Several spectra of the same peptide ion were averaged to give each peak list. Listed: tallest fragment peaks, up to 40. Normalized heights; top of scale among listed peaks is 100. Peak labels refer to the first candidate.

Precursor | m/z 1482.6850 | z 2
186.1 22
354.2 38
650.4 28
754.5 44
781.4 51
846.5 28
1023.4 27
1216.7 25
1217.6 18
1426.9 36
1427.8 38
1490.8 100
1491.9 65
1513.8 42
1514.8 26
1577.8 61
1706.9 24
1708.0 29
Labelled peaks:
| m/z | ion |
|---|---|
| 781.4 | y_7 |
| 1490.8 | y_13 |
| 1577.8 | y_14 |
| 1706.9 | y_15 |
| 354.2 | b_3-H2O |
| 754.5 | b_7-H2O |
| 1491.9 | y_13 13C |
| 1708.0 | y_15 13C |
Leading candidate: ELEANQSGQTSLESPLLEQEM[Oxidation]STDPSK
Posterior probability: 0.60
Also possible: none close

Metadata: Derived from Zea mays. Fragmentation technique: HCD. The fragment scans are low resolution (about ±0.5 m/z).